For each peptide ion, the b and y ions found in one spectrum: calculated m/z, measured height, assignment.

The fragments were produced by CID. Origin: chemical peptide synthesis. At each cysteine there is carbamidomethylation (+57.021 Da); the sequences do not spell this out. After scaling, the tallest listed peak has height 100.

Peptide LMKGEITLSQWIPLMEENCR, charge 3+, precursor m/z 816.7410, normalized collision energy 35
1048.455	100 <y_8>
524.731	33 <y_8 2+>
700.884	29 <b_12 2+>
1400.761	16 <b_12>
644.342	16 <b_11 2+>
838.318	13 <y_6>
838.400	13 <y_13 2+>
707.278	11 <y_5>
672.375	7 <b_6>
1287.677	6 <b_11>
578.235	6 <y_4>
1161.539	5 <y_9>
581.273	5 <y_9 2+>
886.507	5 <b_8>
1101.597	5 <b_10>
773.423	4 <b_7>
1102.546	4 <y_18 2+>
951.402	4 <y_7>
871.473	3 <b_15 2+>
1000.515	3 <b_17 2+>
674.313	3 <y_10 2+>
781.858	3 <y_12 2+>
973.539	3 <b_9>
449.193	3 <y_3>
935.994	2 <b_16 2+>
888.924	2 <y_14 2+>
559.291	2 <b_5>
805.952	2 <b_14 2+>
1057.537	2 <b_18 2+>
738.342	2 <y_11 2+>
551.302	2 <b_10 2+>
1347.618	1 <y_10>
487.273	1 <b_9 2+>
335.150	1 <y_2>
945.466	1 <y_15 2+>
1168.066	1 <y_19 2+>
373.227	1 <b_3>
430.248	1 <b_4>
476.205	1 <y_7 2+>
1009.987	1 <y_16 2+>
387.215	1 <b_7 2+>
245.132	1 <b_2>
280.149	1 <b_5 2+>
1475.677	1 <y_11>
419.663	1 <y_6 2+>
354.142	1 <y_5 2+>

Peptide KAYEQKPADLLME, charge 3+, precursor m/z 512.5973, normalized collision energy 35
694.866	100 <b_12 2+>
629.346	52 <b_11 2+>
279.101	14 <y_2>
620.296	7 <y_5>
620.304	7 <b_5>
148.060	6 <y_1>
572.803	5 <b_10 2+>
668.826	3 <y_11 2+>
492.245	2 <b_4>
374.703	1 <b_6 2+>
704.345	1 <y_12 2+>
363.203	1 <b_3>
392.185	1 <y_3>
788.386	1 <y_7>
505.269	1 <y_4>
200.139	1 <b_2>
748.399	1 <b_6>
423.229	1 <b_7 2+>
587.295	1 <y_10 2+>
691.333	1 <y_6>
182.105	1 <b_3 2+>
916.481	1 <y_8>
916.489	1 <b_8>
1031.516	1 <b_9>
845.452	1 <b_7>
516.261	1 <b_9 2+>
1173.582	1 <y_10>
1144.600	1 <b_10>
1257.684	1 <b_11>

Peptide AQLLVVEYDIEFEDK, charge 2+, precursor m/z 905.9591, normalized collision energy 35
1286.579	100 <y_10>
1187.510	63 <y_9>
1058.468	60 <y_8>
1385.647	46 <y_11>
538.251	40 <y_4>
667.293	34 <y_5>
525.340	34 <b_5>
895.404	29 <y_7>
753.451	24 <b_7>
1273.667	21 <b_11>
870.441	20 <y_14 2+>
624.408	19 <b_6>
806.411	17 <y_13 2+>
1144.625	15 <b_10>
780.377	15 <y_6>
426.271	14 <b_4>
1031.541	14 <b_9>
1498.731	13 <y_12>
1420.736	11 <b_12>
313.187	10 <b_3>
1549.778	7 <b_13>
916.514	7 <b_8>
1611.815	7 <y_13>
391.182	6 <y_3>
693.327	5 <y_11 2+>
643.793	5 <y_10 2+>
1664.805	4 <b_14>
594.259	3 <y_9 2+>
262.140	1 <y_2>
448.206	1 <y_7 2+>

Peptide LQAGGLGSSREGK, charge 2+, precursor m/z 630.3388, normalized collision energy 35
1018.528	100 <y_11>
720.363	77 <y_7>
509.767	75 <y_11 2+>
947.490	41 <y_10>
573.797	31 <y_12 2+>
890.469	26 <y_9>
576.310	24 <y_5>
242.150	24 <b_2>
1056.543	22 <b_11>
663.342	16 <y_6>
557.286	14 <b_12 2+>
833.448	12 <y_8>
540.314	12 <b_6>
313.187	11 <b_3>
204.134	7 <y_2>
427.230	7 <b_5>
1113.565	6 <b_12>
474.249	6 <y_10 2+>
528.775	6 <b_11 2+>
927.501	6 <b_10>
489.278	6 <y_4>
684.367	4 <b_8>
370.208	3 <b_4>
445.738	3 <y_9 2+>
332.175	2 <y_6 2+>
333.177	2 <y_3>
464.254	2 <b_10 2+>
771.400	2 <b_9>
417.227	1 <y_8 2+>
1146.586	1 <y_12>

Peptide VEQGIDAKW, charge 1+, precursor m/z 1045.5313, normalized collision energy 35
713.346	100 <b_7>
841.441	60 <b_8>
642.309	54 <b_6>
404.229	40 <y_3>
414.198	39 <b_4>
527.282	35 <b_5>
519.256	29 <y_4>
689.362	24 <y_6>
817.420	21 <y_7>
357.177	18 <b_3>
946.463	8 <y_8>
333.192	8 <y_2>
632.340	6 <y_5>

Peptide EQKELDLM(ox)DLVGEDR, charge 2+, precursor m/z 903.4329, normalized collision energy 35
1063.509	100 <y_9>
774.882	83 <y_13 2+>
688.362	83 <y_6>
476.210	77 <y_4>
1178.536	60 <y_10>
743.357	44 <b_6>
1291.620	42 <y_11>
803.389	37 <y_7>
950.425	35 <y_8>
575.278	34 <y_5>
1420.662	33 <y_12>
1118.503	27 <b_9>
838.912	26 <y_14 2+>
1330.656	17 <b_11>
290.146	16 <y_2>
515.246	11 <b_4>
628.330	10 <b_5>
1631.747	10 <b_14>
1516.720	7 <b_13>
856.441	7 <b_7>
1231.588	6 <b_10>
419.188	6 <y_3>
1003.477	5 <b_8>
1548.757	4 <y_13>
1387.677	3 <b_12>
386.203	3 <b_3>
758.864	3 <b_13 2+>
710.835	2 <y_12 2+>
258.108	2 <b_2>
589.772	1 <y_10 2+>
816.377	1 <b_14 2+>
616.297	1 <b_10 2+>
475.716	1 <y_8 2+>
559.755	1 <b_9 2+>
402.198	1 <y_7 2+>
665.832	1 <b_11 2+>
502.242	1 <b_8 2+>
694.342	1 <b_12 2+>
532.258	1 <y_9 2+>
646.314	1 <y_11 2+>
428.724	1 <b_7 2+>

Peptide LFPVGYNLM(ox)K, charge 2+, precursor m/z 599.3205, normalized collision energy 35
469.244	100 <y_8 2+>
937.481	20 <y_8>
741.360	4 <y_6>
261.160	4 <b_2>
684.339	1 <y_5>
457.281	1 <b_4>
542.778	1 <y_9 2+>
514.302	1 <b_5>
521.275	1 <y_4>
840.428	1 <y_7>
677.366	1 <b_6>
358.213	1 <b_3>
1051.528	1 <b_9>
904.493	1 <b_8>
791.409	1 <b_7>
407.232	1 <y_3>
294.148	1 <y_2>
1084.550	1 <y_9>
371.184	1 <y_6 2+>
420.718	1 <y_7 2+>
342.673	1 <y_5 2+>

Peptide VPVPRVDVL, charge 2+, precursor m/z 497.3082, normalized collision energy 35
447.774	100 <y_8 2+>
698.420	72 <y_6>
797.488	22 <y_7>
197.128	21 <b_2>
431.761	16 <b_8 2+>
382.227	15 <b_7 2+>
296.197	13 <b_3>
862.515	9 <b_8>
399.248	7 <y_7 2+>
894.541	7 <y_8>
763.446	6 <b_7>
231.170	2 <y_2>
648.419	1 <b_6>
601.367	1 <y_5>
549.351	1 <b_5>
349.713	1 <y_6 2+>
445.266	1 <y_4>
346.197	1 <y_3>
393.250	1 <b_4>
275.179	1 <b_5 2+>
324.713	1 <b_6 2+>
301.187	1 <y_5 2+>

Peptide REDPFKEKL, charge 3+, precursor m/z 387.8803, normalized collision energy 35
381.231	100 <y_6 2+>
401.178	80 <b_3>
515.769	8 <b_8 2+>
517.334	7 <y_4>
664.403	3 <y_5>
498.231	3 <b_4>
132.102	2 <y_1>
451.722	2 <b_7 2+>
286.151	2 <b_2>
645.299	2 <b_5>
260.197	2 <y_2>
773.394	1 <b_6>
438.745	1 <y_7 2+>
259.171	1 <y_4 2+>
332.705	1 <y_5 2+>
503.266	1 <y_8 2+>
902.437	1 <b_7>
323.153	1 <b_5 2+>
249.619	1 <b_4 2+>
201.093	1 <b_3 2+>
195.123	1 <y_3 2+>
761.456	1 <y_6>
876.483	1 <y_7>
389.239	1 <y_3>

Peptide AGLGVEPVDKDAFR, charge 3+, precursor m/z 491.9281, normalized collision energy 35
616.817	100 <y_11 2+>
538.772	37 <y_9 2+>
474.251	30 <y_8 2+>
588.306	22 <y_10 2+>
673.359	16 <y_12 2+>
242.150	11 <b_3>
398.240	9 <b_5>
701.870	7 <y_13 2+>
624.335	7 <b_7>
650.333	7 <b_13 2+>
175.119	6 <y_1>
197.116	5 <y_3 2+>
299.171	4 <b_4>
483.766	4 <b_10 2+>
376.190	3 <y_6 2+>
393.224	2 <y_3>
541.280	2 <b_11 2+>
508.251	2 <y_4>
527.282	1 <b_6>
723.404	1 <b_8>
322.187	1 <y_2>
838.430	1 <b_9>
751.373	1 <y_6>
947.495	1 <y_8>
254.629	1 <y_4 2+>
850.442	1 <y_7>